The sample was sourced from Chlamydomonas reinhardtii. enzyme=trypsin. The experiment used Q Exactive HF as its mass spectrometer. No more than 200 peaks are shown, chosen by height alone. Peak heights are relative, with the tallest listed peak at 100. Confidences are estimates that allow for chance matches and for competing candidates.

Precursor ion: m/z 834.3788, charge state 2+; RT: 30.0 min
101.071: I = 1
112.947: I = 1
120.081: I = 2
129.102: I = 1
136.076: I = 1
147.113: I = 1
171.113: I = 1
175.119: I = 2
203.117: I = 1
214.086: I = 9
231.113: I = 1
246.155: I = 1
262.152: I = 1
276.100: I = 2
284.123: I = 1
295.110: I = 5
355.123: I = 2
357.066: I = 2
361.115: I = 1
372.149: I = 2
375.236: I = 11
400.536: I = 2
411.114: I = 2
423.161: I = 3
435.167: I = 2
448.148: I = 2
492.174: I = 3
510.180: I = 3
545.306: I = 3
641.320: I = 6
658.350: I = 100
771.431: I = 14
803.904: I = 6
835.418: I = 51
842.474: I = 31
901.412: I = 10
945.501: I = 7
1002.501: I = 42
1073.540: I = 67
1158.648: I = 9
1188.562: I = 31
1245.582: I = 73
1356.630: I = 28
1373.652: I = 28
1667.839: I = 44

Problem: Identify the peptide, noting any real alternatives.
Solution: FM[Oxidation]QGDAC[Carbamidomethyl]ALPADLSR
Match confidence: confident, 99%

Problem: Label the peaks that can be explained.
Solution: 658.350 [y6], 1245.582 [y12], 1073.540 [y10], 1002.501 [y9], 1188.562 [y11], 842.474 [y8], 1356.630 [y13-17], 1373.652 [y13], 771.431 [y7], 375.236 [y3], 641.320 [y6-17], 295.110 [b2], 423.161 [b3], 175.119 [y1], 448.148 [M[Oxidation]QGD internal], 120.081 [Imm-F], 372.149 [QGDA internal], 276.100 [M[Oxidation]Q internal], 262.152 [y2], 231.113 [b2-64], 284.123 [PAD internal], 101.071 [Imm-Q]